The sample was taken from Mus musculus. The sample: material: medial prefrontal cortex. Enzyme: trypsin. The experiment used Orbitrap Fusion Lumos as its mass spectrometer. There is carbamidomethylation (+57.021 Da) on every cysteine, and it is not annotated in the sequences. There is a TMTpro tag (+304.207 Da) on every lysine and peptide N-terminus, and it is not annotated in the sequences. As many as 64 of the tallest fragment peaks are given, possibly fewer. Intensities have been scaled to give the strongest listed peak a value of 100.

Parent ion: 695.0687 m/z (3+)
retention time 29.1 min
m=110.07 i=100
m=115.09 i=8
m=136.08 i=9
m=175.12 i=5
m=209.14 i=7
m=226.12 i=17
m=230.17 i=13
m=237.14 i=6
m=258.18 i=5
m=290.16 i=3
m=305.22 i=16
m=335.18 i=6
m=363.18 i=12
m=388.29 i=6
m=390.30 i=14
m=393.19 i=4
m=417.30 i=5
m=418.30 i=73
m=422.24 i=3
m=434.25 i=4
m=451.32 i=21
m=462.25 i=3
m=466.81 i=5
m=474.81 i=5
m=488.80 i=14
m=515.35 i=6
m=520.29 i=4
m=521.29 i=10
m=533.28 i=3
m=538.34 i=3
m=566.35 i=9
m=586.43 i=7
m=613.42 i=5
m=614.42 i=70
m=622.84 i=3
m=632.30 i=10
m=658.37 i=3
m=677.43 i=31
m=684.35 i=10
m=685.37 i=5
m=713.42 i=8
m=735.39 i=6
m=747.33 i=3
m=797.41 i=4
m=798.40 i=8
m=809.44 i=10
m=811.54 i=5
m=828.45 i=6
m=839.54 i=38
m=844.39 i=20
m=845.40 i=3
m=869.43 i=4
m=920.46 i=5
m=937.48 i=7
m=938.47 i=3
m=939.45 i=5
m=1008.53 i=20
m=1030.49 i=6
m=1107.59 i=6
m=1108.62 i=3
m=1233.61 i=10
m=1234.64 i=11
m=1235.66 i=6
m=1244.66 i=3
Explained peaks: y(1) at 451.32, y(2) at 566.35, y(4) at 809.44, y(5) at 937.48, y(6) at 1008.53, y(7) at 1107.59, y(8) at 1244.66, y(8)++ at 622.84, y(10)++ at 735.39, b(1) at 418.30, b(2) at 515.35, b(3) at 614.42, b(5) at 839.54, b(6)++ at 488.80, b(7)++ at 538.34, y(5)-NH3 at 920.46, a(1) at 390.30, a(3) at 586.43, a(5) at 811.54, int HV-CO at 209.14, int PQ at 226.12, int HV at 237.14, int PQH at 363.18, int PVPQ at 422.24, int VPQH at 462.25, int PQHVA at 533.28, int PVPQHV at 658.37, immonium H at 110.07, tag ion at 305.22
Rank 1: IPVPQHVAQDQDK
Confidence in the match: confident
Matched intensity: 66%
Backbone bonds with an ion: 10 of 12
From protein: Probable leucine--tRNA ligase, mitochondrial (Lars2, Q8VDC0)
Residues: 852-864
Taxon: Mus musculus
Measured neutral mass: 2082.184 Da
Residues whose order the peaks leave open: P4-Q5, D10-Q11